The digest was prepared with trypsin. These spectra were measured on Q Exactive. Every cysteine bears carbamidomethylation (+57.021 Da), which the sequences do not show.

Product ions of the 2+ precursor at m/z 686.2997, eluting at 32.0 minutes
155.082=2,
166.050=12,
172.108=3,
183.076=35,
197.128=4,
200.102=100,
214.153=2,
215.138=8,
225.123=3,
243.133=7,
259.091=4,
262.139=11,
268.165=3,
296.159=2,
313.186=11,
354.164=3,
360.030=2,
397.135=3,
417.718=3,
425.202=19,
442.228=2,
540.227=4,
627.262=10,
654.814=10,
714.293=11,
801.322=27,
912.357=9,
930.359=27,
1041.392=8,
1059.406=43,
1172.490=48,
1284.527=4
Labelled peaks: [(262.14, "y2 +DK"), (425.20, "y3 +Y"), (540.23, "y4 +D"), (627.26, "y5 +S"), (714.29, "y6 +S"), (801.32, "y7 +S"), (930.36, "y8 +E"), (1059.41, "y9 +E"), (1172.49, "y10 +I"), (200.10, "b2 +AQ"), (313.19, "b3 +I"), (442.23, "b4 +E"), (912.36, "y8-18"), (1041.39, "y9-18"), (183.08, "b2-17"), (296.16, "b3-17"), (172.11, "a2"), (215.14, "int(IE-28)"), (225.12, "int(IE-18)"), (243.13, "int(IE)"), (259.09, "int(EE)")]
Top candidate: AQIEESSSDYDK
Reliability: very strong
Modifications: none | Elemental formula: C56H86N14O26 | Cleavages seen: 9 of 11 | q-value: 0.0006 | Order not fixed by the main ion series: A1-Q2, D11-K12